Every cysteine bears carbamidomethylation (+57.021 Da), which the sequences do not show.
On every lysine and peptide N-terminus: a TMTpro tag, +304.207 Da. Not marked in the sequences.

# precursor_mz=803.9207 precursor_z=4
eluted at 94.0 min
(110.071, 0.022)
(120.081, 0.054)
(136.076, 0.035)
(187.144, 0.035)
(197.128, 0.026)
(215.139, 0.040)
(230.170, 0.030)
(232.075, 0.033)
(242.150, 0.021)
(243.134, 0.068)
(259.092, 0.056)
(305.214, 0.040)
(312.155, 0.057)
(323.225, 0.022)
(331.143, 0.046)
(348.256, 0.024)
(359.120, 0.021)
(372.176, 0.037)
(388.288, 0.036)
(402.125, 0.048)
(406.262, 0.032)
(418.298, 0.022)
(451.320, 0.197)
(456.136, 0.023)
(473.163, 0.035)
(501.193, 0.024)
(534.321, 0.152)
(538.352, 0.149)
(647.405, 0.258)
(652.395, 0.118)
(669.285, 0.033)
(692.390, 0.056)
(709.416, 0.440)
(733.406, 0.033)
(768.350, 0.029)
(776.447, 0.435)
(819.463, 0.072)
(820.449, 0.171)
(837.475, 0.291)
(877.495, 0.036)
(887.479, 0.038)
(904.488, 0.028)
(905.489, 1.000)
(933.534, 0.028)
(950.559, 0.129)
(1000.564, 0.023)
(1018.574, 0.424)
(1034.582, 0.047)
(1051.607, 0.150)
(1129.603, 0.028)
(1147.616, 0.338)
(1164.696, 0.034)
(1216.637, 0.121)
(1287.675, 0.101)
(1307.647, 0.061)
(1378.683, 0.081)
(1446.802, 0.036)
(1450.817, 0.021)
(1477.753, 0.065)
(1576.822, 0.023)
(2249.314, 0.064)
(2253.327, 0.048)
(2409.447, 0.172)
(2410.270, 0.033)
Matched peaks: y1+ +K (451.320), y2+ +S (538.352), y3+ +N (652.395), y4+ +G (709.416), y5+ +Q (837.475), y6+ +I (950.559), y7+ +T (1051.607), y8+ +L (1164.696), b1+ +T (406.262), b2+ +Q (534.321), b3+ +L (647.405), b4+ +E (776.447), b5+ +E (905.489), b6+ +L (1018.574), b7+ +E (1147.616), b8+ +C (1307.647), b9+ +A (1378.683), b10+ +V (1477.753), b11+ +V (1576.822), y4-NH3+ (692.390), y5-H2O+ (819.463), y5-NH3+ (820.449), y6-NH3+ (933.534), y7-NH3+ (1034.582), b5-H2O+ (887.479), b6-H2O+ (1000.564), b7-H2O+ (1129.603), a5+ (877.495), internal LT-CO (187.144), internal LT-H2O (197.128), internal LT (215.139), internal CA (232.075), internal QL (242.150), internal LE (243.134), internal EE (259.092), internal CAV (331.143), internal DGDA (359.120), internal LEE (372.176), internal NDGD (402.125), cleaved tag (305.214)
Ranked matches:
#1 TQLEELECAVVNDGDALTIQGNSK 99%
Modifications: only the fixed ones
Elemental formula: C123[13C]14H228N32[15N]4O49S
Precursor mass error: +0.3 ppm
Matched intensity: 83%
Bond coverage: 19 of 23
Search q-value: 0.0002

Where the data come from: Taxon: Rattus norvegicus. Sample conditions: material: hippocampus; time: aged (70 weeks old at start); tmt mix: ethanol gavage and water gavage rats; fraction: 16. The protein sample was treated with trypsin for digestion. Acquisition was done on Q Exactive HF.